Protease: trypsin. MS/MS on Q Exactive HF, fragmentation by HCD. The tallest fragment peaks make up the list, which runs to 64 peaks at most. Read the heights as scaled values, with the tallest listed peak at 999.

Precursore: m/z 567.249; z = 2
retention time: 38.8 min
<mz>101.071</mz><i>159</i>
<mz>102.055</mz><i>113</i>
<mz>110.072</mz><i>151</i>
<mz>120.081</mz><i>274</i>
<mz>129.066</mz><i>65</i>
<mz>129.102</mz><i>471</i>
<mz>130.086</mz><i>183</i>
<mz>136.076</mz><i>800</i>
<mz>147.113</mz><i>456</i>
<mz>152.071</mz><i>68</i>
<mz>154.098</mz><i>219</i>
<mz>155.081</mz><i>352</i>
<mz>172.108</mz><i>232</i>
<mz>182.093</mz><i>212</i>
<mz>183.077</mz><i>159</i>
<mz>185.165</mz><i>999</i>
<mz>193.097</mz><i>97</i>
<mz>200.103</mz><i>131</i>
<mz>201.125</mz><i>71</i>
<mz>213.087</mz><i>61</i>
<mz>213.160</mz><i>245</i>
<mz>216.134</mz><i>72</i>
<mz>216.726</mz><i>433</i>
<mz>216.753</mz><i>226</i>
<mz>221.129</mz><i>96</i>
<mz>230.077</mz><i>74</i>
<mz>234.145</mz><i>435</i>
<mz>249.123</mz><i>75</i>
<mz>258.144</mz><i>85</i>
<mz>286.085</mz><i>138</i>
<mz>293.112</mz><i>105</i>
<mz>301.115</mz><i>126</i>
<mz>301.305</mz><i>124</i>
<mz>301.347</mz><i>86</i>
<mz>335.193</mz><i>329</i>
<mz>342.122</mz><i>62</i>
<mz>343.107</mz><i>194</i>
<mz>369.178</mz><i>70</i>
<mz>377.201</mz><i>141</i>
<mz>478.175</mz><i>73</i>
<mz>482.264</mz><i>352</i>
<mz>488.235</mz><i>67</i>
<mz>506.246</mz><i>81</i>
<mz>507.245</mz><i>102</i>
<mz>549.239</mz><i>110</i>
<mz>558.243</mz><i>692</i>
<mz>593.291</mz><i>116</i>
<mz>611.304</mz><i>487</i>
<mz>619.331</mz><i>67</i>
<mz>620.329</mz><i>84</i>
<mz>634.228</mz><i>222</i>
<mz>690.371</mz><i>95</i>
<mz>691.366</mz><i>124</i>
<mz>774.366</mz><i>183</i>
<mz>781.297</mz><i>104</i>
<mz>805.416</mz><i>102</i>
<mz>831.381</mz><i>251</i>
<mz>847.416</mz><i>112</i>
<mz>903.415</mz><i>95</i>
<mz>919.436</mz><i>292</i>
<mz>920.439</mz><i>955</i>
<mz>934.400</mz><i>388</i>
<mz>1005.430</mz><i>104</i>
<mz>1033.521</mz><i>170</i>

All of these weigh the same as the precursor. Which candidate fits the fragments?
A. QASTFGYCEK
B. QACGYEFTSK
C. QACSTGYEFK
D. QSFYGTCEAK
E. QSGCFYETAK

Option B.

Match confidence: very high
Peaks accounted for: 101.07 a1, 102.06 imm. E, 120.08 imm. F, 129.10 y1-H2O, 130.09 y1-NH3, 136.08 imm. Y, 147.11 y1, 172.11 a2, 182.09 b2-H2O, 183.08 b2-NH3, 200.10 b2, 216.13 y2-H2O, 221.13 int(FT-CO), 234.15 y2, 249.12 int(FT), 286.09 b3-NH3, 293.11 int(YE), 335.19 y3, 342.12 b4-H2O, 343.11 b4-NH3, 482.26 y4, 558.24 prec-H2O++, 593.29 y5-H2O, 611.30 y5, 634.23 b6-H2O, 774.37 y6, 781.30 b7-H2O, 831.38 y7, 934.40 y8, 1005.43 y9
Apparently also in the isolation window: VLDNAIETEK, 2+, precursor 566.30. Ions: 213.16 b2, 377.20 y3, 506.25 y4, 619.33 y5, 690.37 y6, 919.44 y8